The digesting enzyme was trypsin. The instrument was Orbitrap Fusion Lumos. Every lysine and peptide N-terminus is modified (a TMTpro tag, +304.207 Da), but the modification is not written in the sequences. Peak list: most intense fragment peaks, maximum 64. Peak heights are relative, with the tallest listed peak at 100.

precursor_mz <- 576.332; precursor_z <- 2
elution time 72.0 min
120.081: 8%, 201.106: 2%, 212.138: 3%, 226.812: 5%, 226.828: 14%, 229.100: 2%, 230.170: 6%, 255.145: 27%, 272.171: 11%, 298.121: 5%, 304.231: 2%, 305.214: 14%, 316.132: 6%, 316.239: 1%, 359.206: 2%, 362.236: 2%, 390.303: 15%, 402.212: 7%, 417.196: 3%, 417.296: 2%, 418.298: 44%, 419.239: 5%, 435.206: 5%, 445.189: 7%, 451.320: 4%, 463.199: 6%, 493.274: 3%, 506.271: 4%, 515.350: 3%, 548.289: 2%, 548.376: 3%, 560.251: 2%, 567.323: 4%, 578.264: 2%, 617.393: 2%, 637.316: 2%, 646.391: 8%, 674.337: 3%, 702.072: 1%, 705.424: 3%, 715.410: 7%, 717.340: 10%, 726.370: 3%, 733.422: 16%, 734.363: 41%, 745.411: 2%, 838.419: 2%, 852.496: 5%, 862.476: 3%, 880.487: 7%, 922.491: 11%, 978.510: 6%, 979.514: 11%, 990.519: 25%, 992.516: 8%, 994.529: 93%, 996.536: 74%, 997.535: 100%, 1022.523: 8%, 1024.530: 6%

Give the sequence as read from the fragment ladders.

The precursor's neutral mass is 1150.649 Da, given m/z 576.332 and charge 2+.

From the C-terminus, the y series, with water plus one proton (19.018) as its origin:
y2 272.171: +253.153 = a gap that may be P + R (this step gives no order)
y3 419.239: +147.068 = F
y4 506.271: +87.032 = S
y5 637.316: +131.045 = M
y6 734.363: +97.047 = P
How far from the last y ion to MH+? 417.29 = L/I with the terminal +304.21

Here is the b series, read from the N-terminus and starting from a proton (1.007):
b1 418.298: +417.291 = L/I with the terminal +304.21
b2 515.350: +97.052 = P
b3 646.391: +131.041 = M
b4 733.422: +87.031 = S
b5 880.487: +147.065 = F
From the final b ion to the full peptide (MH+, water subtracted): 253.16 = a gap that may be P + R (this step gives no order)

Reading, N- to C-terminus: LPMSF[253.153 Da] (unresolved stretches are given as masses). I and L are not distinguished.

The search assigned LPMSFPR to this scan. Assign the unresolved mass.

PR accounts for the 253.153 gap (calc. 253.154).
Total: 1150.649 Da calculated, 1150.649 Da from the precursor.

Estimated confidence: near certain, 99%
Peak identities:
272.171: y2
419.239: y3
506.271: y4
637.316: y5
734.363: y6
418.298: b1
515.350: b2
646.391: b3
733.422: b4
880.487: b5
255.145: y2-NH3
402.212: y3-NH3
717.340: y6-NH3
715.410: b4-H2O
862.476: b5-H2O
390.303: a1
705.424: a4
852.496: a5
567.323: prec-H2O++
298.121: internal PMS-H2O
316.132: internal PMS
463.199: internal PMSF
560.251: internal PMSFP
120.081: immonium F
305.214: intact tag